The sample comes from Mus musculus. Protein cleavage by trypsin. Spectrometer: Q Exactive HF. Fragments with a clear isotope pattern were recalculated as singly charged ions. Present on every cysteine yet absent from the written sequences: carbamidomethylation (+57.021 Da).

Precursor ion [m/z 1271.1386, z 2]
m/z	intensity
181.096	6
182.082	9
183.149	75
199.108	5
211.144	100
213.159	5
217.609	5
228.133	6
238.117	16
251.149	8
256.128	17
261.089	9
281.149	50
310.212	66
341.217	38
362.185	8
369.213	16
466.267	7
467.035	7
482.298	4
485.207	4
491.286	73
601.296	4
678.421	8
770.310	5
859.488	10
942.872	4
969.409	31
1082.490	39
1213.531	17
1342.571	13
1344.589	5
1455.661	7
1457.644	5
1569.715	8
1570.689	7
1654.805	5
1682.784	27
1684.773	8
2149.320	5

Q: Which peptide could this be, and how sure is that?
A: HLEGMSDQAIMELNLPTGIPIVY
Reliability: 99%
Alternatives: none in contention

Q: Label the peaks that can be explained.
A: 181.096 = internal PT-18, 182.082 = y1, 183.149 = internal LP-28, 199.108 = internal PT, 211.144 = internal LP, 213.159 = internal IV, 228.133 = internal LN, 238.117 = internal PTG-18, 251.149 = b2, 256.128 = internal PTG, 261.089 = internal ME, 281.149 = y2, 310.212 = internal PIV, 341.217 = internal LNL, 362.185 = b3-18, 369.213 = internal LPTG, 466.267 = internal PTGIP, 491.286 = y4, 770.310 = b7, 859.488 = y8, 969.409 = b9, 1082.490 = b10, 1213.531 = b11, 1342.571 = b12, 1455.661 = b13, 1682.784 = b15

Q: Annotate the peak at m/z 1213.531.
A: That's b11 at m/z 1213.531, in other words the first 11 residues (HLEGMSDQAIM), charge 1+.

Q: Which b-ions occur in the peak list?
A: b2, b7, b9, b10, b11, b12, b13 and b15.

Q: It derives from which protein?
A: Phosphoglycerate mutase 2 (Pgam2, O70250), residues 196 to 218.

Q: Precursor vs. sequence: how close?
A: The m/z should be 1271.1400 in theory, so the error is -1.1 ppm.